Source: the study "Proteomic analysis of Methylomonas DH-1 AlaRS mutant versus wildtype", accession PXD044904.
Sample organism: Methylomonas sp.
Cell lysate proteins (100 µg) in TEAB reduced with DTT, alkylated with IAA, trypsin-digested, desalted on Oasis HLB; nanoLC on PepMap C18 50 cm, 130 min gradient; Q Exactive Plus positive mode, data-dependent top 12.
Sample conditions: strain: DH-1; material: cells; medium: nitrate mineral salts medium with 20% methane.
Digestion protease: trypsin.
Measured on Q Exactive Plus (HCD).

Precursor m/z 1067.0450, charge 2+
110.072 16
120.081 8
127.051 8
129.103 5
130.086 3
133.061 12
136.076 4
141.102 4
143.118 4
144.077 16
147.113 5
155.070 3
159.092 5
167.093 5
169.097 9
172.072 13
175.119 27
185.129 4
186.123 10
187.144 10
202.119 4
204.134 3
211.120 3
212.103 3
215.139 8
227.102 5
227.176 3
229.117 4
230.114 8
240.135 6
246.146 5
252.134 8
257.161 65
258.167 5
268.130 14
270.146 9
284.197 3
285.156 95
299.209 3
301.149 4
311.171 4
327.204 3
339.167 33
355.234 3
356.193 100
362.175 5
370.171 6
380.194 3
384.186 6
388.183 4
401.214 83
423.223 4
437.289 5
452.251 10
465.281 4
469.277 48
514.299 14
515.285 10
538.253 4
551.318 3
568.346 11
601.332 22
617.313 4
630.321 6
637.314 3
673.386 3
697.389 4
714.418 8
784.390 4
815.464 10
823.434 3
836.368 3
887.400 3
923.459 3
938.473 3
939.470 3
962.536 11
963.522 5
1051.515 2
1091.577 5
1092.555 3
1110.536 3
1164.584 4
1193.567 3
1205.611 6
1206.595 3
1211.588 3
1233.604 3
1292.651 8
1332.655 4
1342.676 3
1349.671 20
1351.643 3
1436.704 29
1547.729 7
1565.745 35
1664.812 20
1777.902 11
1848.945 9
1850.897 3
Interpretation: [Carbamidomethyl]-NLALVESGSNEFTLSIPER
Match probability: 80%
What each peak is: 120.081: Imm-F | 144.077: a1 | 172.072: b1 | 175.119: y1 | 185.129: internal-LA | 187.144: internal-TL-CO | 215.139: internal-TL | 227.102: internal-PE | 229.117: internal-VE | 257.161: a2 | 268.130: b2-NH3 | 284.197: internal-ALV | 285.156: b2 | 339.167: b3-NH3 | 356.193: b3 | 384.186: y3-NH3 | 401.214: y3 | 452.251: b4-NH3 | 469.277: b4 | 514.299: y4 | 551.318: b5-NH3 | 568.346: b5 | 601.332: y5 | 697.389: b6 | 714.418: y6 | 815.464: y7 | 823.434: b8-H2O | 962.536: y8 | 1091.577: y9 | 1205.611: y10 | 1292.651: y11 | 1332.655: y12-NH3 | 1349.671: y12 | 1436.704: y13 | 1547.729: y14-H2O | 1565.745: y14 | 1664.812: y15 | 1777.902: y16 | 1848.945: y17